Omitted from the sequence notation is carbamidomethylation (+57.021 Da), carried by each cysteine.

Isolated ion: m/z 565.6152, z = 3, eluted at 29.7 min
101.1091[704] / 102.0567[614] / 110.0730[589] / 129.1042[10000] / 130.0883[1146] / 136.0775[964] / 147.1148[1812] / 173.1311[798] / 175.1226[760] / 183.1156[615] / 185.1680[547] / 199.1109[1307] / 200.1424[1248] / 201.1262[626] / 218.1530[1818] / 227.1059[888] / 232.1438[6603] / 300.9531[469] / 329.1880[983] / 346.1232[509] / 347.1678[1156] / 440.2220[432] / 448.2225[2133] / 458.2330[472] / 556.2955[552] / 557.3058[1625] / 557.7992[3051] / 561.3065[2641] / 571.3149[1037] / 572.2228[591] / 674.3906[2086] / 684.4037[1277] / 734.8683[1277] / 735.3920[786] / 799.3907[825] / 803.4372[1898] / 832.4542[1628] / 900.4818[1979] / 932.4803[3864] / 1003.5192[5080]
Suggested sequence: PECGQYKGETVVEAK
Confidence: very likely, 90%
Chemical formula: C72H115N19O26S | Calculated monoisotopic mass: 1693.7981 Da | Mass error: +15.1 ppm | Bond coverage: 6 of 14 | From protein: Large ribosomal subunit protein bL32 (rpmF, A0A1D2KPS4) | Position in protein: 44-58 | Measured neutral mass: 1693.824 Da | Residues the ladder does not order: C3-Q5, Y6-K7, G8-E13
Labelled peaks: y1-H2O+ 129.1042; y2+ 218.1530; y1+ 147.1148; y8+ 832.4542; a2+ 199.1109; y13++ 734.8683; y2-H2O+ 200.1424; y1-NH3+ 130.0883; y3-H2O+ 329.1880; Imm-Y 136.0775; b2+ 227.1059; y14++ 799.3907; Imm-K 101.1091; y2-NH3+ 201.1262; Imm-E 102.0567; b5+ 572.2228; internal CGQ 346.1232

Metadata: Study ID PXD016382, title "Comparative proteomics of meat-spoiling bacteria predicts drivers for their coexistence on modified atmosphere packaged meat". Proteins were digested with trypsin. MS/MS on Q Exactive HF-X, fragmentation by HCD.